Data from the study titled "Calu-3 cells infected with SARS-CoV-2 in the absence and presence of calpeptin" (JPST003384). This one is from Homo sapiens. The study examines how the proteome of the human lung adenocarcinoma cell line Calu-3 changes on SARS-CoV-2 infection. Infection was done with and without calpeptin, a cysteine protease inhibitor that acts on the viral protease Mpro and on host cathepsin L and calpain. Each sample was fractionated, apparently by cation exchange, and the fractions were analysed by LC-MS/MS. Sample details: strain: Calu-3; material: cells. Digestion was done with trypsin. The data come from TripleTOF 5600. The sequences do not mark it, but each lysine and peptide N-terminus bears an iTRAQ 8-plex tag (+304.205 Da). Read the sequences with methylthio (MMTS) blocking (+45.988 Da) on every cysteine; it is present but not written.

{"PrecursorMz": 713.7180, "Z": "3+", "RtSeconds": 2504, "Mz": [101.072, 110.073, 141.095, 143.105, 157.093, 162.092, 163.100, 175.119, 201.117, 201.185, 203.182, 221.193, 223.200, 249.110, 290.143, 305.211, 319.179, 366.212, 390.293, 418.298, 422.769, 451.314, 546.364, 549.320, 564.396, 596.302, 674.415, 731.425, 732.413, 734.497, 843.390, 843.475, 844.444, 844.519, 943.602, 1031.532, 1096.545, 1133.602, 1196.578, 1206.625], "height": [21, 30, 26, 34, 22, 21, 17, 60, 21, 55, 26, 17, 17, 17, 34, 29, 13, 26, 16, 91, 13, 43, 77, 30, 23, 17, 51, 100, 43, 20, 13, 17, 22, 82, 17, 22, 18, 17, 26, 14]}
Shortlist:
#1 LQQGIVTSTTQQM(ox)IDR - 0.99
Theoretical neutral mass: 2138.1308 Da
Matched intensity: 47%
Bonds covered: 8 of 15
Species: Homo sapiens
Explained peaks:
ion	m/z
Imm-Q	101.072
y1	175.119
y2	290.143
tag ion	305.211
b1	418.298
b2	546.364
b3	674.415
b4	731.425
b5	844.519
b6	943.602
y10	1196.578